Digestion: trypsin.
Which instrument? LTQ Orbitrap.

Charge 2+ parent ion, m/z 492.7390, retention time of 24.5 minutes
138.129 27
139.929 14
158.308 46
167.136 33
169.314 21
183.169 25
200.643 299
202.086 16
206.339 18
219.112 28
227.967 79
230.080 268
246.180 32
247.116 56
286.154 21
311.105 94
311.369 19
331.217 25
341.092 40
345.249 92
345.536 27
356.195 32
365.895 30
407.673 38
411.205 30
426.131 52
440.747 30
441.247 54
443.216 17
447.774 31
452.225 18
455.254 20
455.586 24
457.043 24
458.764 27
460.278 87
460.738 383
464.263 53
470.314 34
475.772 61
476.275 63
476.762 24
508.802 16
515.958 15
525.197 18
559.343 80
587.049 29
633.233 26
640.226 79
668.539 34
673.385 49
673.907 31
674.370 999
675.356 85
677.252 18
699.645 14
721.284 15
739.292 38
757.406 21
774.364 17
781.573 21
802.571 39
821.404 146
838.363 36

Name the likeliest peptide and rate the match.
YM(ox)N(deam)VDVVK
Confidence: very strong

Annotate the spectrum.
y6 = 674.37, parent-CH4SO²⁺ = 460.74, y7 = 821.40, b2 = 311.11, y3 = 345.25, y4 = 460.28, y5 = 559.34, b5 = 640.23, b3 = 426.13, b6 = 739.29, b7 = 838.36, y2 = 246.18, y7²⁺ = 411.21, y7-CH4SO = 757.41, b4 = 525.20, b7-CH4SO = 774.36, b6-H2O = 721.28

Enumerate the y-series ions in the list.
y2, y3, y4, y5, y6 and y7.